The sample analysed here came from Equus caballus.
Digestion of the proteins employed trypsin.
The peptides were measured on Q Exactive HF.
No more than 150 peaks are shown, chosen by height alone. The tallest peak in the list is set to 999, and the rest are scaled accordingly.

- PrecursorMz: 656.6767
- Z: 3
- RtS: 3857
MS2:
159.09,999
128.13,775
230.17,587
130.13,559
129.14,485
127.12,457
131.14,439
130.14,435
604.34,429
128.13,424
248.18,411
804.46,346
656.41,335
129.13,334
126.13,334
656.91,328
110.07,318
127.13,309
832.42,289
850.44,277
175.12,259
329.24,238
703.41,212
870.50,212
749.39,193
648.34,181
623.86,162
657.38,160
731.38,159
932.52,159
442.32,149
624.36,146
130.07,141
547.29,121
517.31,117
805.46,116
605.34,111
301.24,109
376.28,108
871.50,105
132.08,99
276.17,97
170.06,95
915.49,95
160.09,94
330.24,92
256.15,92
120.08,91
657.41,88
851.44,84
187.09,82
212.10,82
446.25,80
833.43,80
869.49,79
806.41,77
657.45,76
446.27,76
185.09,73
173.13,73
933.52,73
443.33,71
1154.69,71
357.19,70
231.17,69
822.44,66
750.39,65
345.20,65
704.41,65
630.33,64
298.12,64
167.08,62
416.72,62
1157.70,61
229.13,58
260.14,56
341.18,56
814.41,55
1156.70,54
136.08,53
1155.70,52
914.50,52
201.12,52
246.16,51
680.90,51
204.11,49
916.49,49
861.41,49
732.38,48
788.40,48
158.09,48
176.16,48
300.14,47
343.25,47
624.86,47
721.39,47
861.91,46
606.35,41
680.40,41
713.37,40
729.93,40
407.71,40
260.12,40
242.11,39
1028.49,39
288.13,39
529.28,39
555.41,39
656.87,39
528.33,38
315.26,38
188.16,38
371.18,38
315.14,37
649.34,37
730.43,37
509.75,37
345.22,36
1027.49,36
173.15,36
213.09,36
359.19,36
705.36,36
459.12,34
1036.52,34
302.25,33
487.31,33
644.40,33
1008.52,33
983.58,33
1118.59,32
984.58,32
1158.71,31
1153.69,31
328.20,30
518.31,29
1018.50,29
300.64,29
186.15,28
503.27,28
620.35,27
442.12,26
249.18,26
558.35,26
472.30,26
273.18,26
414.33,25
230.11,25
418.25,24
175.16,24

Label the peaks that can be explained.
126.13: reporter | 127.12: reporter | 127.13: reporter | 128.13: reporter | 128.13: reporter | 129.13: reporter | 129.14: reporter | 130.13: reporter | 130.14: reporter | 131.14: reporter | 158.09: y1-NH3 | 159.09: imm(W) | 160.09: imm(W) M+1 | 173.13: int(TV-CO) | 175.12: y1 | 201.12: int(TV) | 212.10: int(QT-H2O) | 229.13: y2-NH3 | 230.11: int(QT) | 230.17: intact tag | 231.17: intact tag M+1 | 242.11: int(SAT-H2O) | 246.16: y2 | 260.12: int(SAT) | 260.14: int(TW-CO) | 288.13: int(TW) | 315.14: int(WQ) | 328.20: y3-NH3 | 345.20: b1 | 345.22: y3 | 359.19: int(TVSA) | 418.25: a2 | 446.25: b2 | 446.27: y4 | 517.31: y5 | 518.31: y5 M+1 | 529.28: b3-H2O | 547.29: b3 | 604.34: y6 | 605.34: y6 M+1 | 606.35: y6 M+2 | 620.35: a4 | 630.33: b4-H2O | 648.34: b4 | 649.34: b4 M+1 | 703.41: y7 | 704.41: y7 M+1 | 721.39: a5 | 731.38: b5-H2O | 732.38: b5-H2O M+1 | 749.39: b5 | 750.39: b5 M+1 | 804.46: y8 | 805.46: y8 M+1 | 822.44: a6 | 832.42: b6-H2O | 833.43: b6-H2O M+1 | 850.44: b6 | 851.44: b6 M+1 | 914.50: y9-H2O | 915.49: y9-NH3 | 916.49: y9-NH3 M+1 | 932.52: y9 | 933.52: y9 M+1 | 1008.52: a7 | 1018.50: b7-H2O | 1036.52: b7 | 1118.59: y10

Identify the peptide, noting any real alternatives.
(tmt)-DTTTTTWQTVSATVAR, 0.99

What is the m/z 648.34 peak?
The signal at m/z 648.34 is annotated b4: the first 4 residues (DTTT), charge 1+.

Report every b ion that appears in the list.
b1, b2, b3, b4, b5, b6 and b7.

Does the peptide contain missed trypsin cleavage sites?
No.